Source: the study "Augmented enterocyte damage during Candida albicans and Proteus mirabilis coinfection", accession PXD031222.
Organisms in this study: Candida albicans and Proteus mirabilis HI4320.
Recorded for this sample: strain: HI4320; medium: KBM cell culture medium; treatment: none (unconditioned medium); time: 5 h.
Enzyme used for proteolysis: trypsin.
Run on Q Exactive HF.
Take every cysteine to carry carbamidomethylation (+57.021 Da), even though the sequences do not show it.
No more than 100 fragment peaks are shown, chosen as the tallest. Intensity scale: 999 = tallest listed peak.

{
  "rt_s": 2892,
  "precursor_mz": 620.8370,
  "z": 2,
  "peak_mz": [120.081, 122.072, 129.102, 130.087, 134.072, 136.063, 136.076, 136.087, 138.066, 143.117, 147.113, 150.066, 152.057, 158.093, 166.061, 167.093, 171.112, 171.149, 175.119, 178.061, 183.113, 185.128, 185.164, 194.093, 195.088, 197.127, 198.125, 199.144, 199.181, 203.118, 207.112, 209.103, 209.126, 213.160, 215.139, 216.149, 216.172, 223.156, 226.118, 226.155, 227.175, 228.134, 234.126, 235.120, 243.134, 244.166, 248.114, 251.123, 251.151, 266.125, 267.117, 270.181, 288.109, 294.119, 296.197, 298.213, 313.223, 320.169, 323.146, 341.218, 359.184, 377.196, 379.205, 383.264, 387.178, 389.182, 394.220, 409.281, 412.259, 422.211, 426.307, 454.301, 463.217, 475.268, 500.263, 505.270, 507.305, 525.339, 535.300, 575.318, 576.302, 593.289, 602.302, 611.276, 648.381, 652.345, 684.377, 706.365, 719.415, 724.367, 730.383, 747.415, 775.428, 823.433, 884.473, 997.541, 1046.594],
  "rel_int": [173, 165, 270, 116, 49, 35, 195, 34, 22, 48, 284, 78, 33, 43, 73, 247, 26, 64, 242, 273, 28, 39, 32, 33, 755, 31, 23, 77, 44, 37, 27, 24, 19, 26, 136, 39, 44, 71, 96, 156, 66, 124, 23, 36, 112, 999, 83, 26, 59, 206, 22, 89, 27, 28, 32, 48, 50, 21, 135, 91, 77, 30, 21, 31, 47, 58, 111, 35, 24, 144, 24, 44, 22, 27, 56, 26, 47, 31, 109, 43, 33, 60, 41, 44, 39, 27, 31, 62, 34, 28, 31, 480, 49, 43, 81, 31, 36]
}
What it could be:
* GHAGVLLAYDPK, probability 99%
Modified residues: none; Formula: C57H89N15O16; Mass error: -1.4 ppm; Bond coverage: 9 of 11; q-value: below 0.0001; Species: Proteus mirabilis; Observed mass: 1239.659 Da; Residues the ladder does not order: G1-H2, Y9-D10
Fragment assignments:
- y_1-H2O, 129.102
- y_1-NH3, 130.087
- immonium Y, 136.076
- y_1, 147.113
- a_2, 167.093
- internal LA, 185.128
- internal VL-CO, 185.164
- b_2, 195.088
- internal LL-CO, 199.181
- internal HA, 209.103
- internal VL, 213.160
- y_2-H2O, 226.155
- internal LL, 227.175
- internal AGV, 228.134
- y_2, 244.166
- b_3-H2O, 248.114
- b_3, 266.125
- internal GVL, 270.181
- internal LLA, 298.213
- b_4, 323.146
- internal AGVL, 341.218
- internal GVLL, 383.264
- a_5, 394.220
- b_5, 422.211
- internal LAYD, 463.217
- a_6, 507.305
- b_6, 535.300
- y_5, 593.289
- b_7, 648.381
- b_8, 719.415
- y_10, 1046.594